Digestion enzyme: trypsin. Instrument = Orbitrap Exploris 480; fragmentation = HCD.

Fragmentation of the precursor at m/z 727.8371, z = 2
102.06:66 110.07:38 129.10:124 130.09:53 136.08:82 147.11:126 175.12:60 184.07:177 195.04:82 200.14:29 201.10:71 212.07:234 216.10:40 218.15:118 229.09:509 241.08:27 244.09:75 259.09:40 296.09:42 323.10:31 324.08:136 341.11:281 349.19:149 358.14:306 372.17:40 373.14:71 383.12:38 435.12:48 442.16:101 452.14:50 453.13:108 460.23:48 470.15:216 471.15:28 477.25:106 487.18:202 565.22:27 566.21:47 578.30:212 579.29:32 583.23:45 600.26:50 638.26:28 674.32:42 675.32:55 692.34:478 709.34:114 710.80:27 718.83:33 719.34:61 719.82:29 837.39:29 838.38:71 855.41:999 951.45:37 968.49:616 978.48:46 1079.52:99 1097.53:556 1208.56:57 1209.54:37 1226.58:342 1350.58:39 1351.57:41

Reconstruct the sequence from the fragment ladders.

With a charge of 2+, the precursor at m/z 727.8371 amounts to 1453.660 Da as a neutral molecule.

Here is the y series, read from the C-terminus and starting from water plus a proton (19.018):
y1 147.11: +128.09 = K
y2 218.15: +71.04 = A
y3 349.19: +131.04 = M
y4 477.25: +128.06 = Q
y5 578.30: +101.05 = T
y6 692.34: +114.04 = N
y7 855.41: +163.07 = Y
y8 968.49: +113.08 = L/I
y9 1097.53: +129.04 = E
y10 1226.58: +129.05 = E
Spacing between the final y ion and MH+: 228.09 = tentatively M + P, or N + N, order unknown

Here is the b series, read from the N-terminus and starting from a proton (1.007):
b2 229.09: +228.08 = tentatively M + P, or N + N, order unknown
b3 358.14: +129.05 = E
b4 487.18: +129.04 = E
b5 600.26: +113.08 = L/I

These steps get as far as <gap 228.08>EELYNTQMAK, leaving the gaps open. Mass does not tell L from I, so L stands for either.

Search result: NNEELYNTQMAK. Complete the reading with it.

228.08 Da is NN, whose residues add up to 228.086.
The peptide's calculated mass is 1453.651 Da.

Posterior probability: 99%
Fragment annotation: [(102.06, "immonium E"), (129.10, "y1-H2O"), (130.09, "y1-NH3"), (136.08, "immonium Y"), (147.11, "y1"), (200.14, "y2-H2O"), (201.10, "a2"), (212.07, "b2-NH3"), (216.10, "internal NT"), (218.15, "y2"), (229.09, "b2"), (241.08, "internal EE-H2O"), (244.09, "internal NE"), (259.09, "internal EE"), (341.11, "b3-NH3"), (349.19, "y3"), (358.14, "b3"), (373.14, "internal NEE"), (460.23, "y4-NH3"), (470.15, "b4-NH3"), (477.25, "y4"), (487.18, "b4"), (578.30, "y5"), (600.26, "b5"), (675.32, "y6-NH3"), (692.34, "y6"), (718.83, "parent-H2O++"), (837.39, "y7-H2O"), (838.38, "y7-NH3"), (855.41, "y7"), (968.49, "y8"), (1079.52, "y9-H2O"), (1097.53, "y9"), (1208.56, "y10-H2O"), (1209.54, "y10-NH3"), (1226.58, "y10")]